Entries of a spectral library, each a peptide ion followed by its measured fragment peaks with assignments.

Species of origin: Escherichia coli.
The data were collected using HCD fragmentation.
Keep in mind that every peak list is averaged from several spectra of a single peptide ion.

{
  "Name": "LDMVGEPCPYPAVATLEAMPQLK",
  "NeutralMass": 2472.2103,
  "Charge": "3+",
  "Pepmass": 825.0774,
  "peak_mz": [926.498, 485.308, 235.119, 574.370, 985.549, 297.155, 1340.605, 348.203, 1044.454, 860.331, 1132.615, 461.287, 199.180, 973.413, 759.378, 583.323, 344.181, 368.193, 310.176, 789.298, 546.375, 816.432, 1243.549, 226.118, 1172.511, 227.175, 552.309, 857.489, 229.118, 687.387, 670.805, 648.346, 631.320, 906.448, 360.158, 227.102, 296.197, 707.407, 616.348, 1155.485, 1105.450, 268.165, 872.467, 412.181, 438.082, 1019.527, 423.259, 918.348, 1101.597, 233.128, 577.754, 1030.562, 1104.625, 186.123, 551.165, 481.276, 199.108, 645.283, 1046.457, 433.190, 367.044, 929.508, 559.250, 260.196],
  "i": [100, 95, 94, 81, 65, 64, 62, 53, 52, 51, 50, 49, 46, 43, 41, 39, 39, 33, 32, 32, 29, 29, 28, 28, 26, 26, 25, 23, 23, 23, 22, 22, 22, 22, 21, 20, 19, 19, 19, 19, 18, 18, 17, 17, 17, 17, 17, 16, 16, 16, 16, 15, 15, 15, 14, 14, 14, 13, 13, 13, 13, 12, 12, 12],
  "ion": ["", "y4", "", "", "", "", "", "", "", "", "", "", "", "", "", "", "", "", "", "", "", "y7", "", "", "", "", "", "", "b2", "y6", "", "", "", "y17-NH3++", "b3", "", "", "", "y5", "", "", "", "", "", "", "", "", "", "y10", "", "", "y9", "", "", "", "", "", "", "", "", "", "y8", "", "y2"]
}
Chance of being right: 0.99

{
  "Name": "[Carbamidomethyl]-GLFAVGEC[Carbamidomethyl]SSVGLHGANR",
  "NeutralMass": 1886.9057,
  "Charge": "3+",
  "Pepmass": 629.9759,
  "peak_mz": [200.141, 228.136, 724.392, 185.166, 213.162, 417.224, 554.284, 375.206, 862.421, 219.115, 1046.543, 933.460, 143.119, 997.517, 175.120, 910.489, 136.077, 446.244, 1157.551, 823.461, 155.119, 191.119, 672.317, 1343.620, 133.044, 386.217, 131.082, 187.073, 157.135, 667.367, 200.120, 326.247, 159.078, 185.130, 171.114, 676.358, 360.201, 347.106, 289.164, 752.399, 728.302, 911.481, 1286.589, 330.185, 563.274, 130.087, 147.113, 318.184, 286.142, 401.220],
  "i": [100, 41, 29, 28, 23, 21, 20, 19, 15, 15, 14, 14, 14, 11, 11, 10, 9, 9, 8, 8, 8, 8, 8, 6, 6, 6, 5, 5, 5, 5, 5, 5, 5, 5, 4, 4, 4, 4, 4, 4, 4, 4, 3, 3, 3, 3, 3, 3, 3, 3],
  "ion": ["a2", "b2", "y7", "", "", "y4", "y5", "b3", "", "int(FA)", "", "", "int(AV-CO)", "y10", "y1", "y9", "", "b4", "y11", "y8", "", "int(FA-CO)", "y13++", "y13", "imm C(cam)", "", "", "int(GE)", "", "y6", "", "", "int(GE-CO)", "", "int(AV)", "", "y3", "int(GEC[Carbamidomethyl])", "y2", "", "", "y9 isotope", "y12", "", "", "", "", "int(FAV)", "int(VGE)", ""]
}
Chance of being right: 0.99

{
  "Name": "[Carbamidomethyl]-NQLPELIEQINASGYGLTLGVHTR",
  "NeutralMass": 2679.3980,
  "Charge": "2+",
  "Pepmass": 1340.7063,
  "peak_mz": [300.133, 2268.230, 1445.745, 1815.942, 2269.167, 242.188, 340.189, 569.318, 396.190, 233.130, 1928.989, 1258.423, 283.105, 1558.817, 1331.711, 1686.886, 823.464, 1260.675, 453.273, 389.185, 1173.645, 187.072, 710.370, 953.554, 189.099, 783.448, 261.126, 204.098, 582.316, 752.389, 414.225, 368.189, 2047.033, 227.105, 1174.672, 240.099, 292.132, 735.364, 1628.122, 1798.925, 302.791, 1134.598, 994.534, 238.083, 185.094, 214.277, 307.067, 273.794, 276.170],
  "i": [100, 38, 34, 33, 29, 22, 21, 21, 20, 20, 20, 19, 19, 18, 18, 18, 17, 16, 16, 15, 15, 14, 13, 13, 13, 11, 11, 10, 10, 9, 9, 9, 9, 8, 8, 8, 8, 8, 8, 8, 7, 7, 7, 6, 6, 6, 6, 6, 6],
  "ion": ["b2", "b21", "y14", "y17", "", "", "int(LPE)", "y5", "b3-NH3", "", "y18", "", "b2-NH3", "y15", "y13", "y16", "", "y12", "int(LPEL)", "", "y11", "", "int(PELIEQ)", "y9", "", "y7", "", "", "int(PELIE)", "b6", "", "", "", "int(PE)", "", "", "", "b6-NH3", "", "y17-NH3", "", "y21++", "b8", "", "", "", "", "", "y2"]
}
Chance of being right: 0.99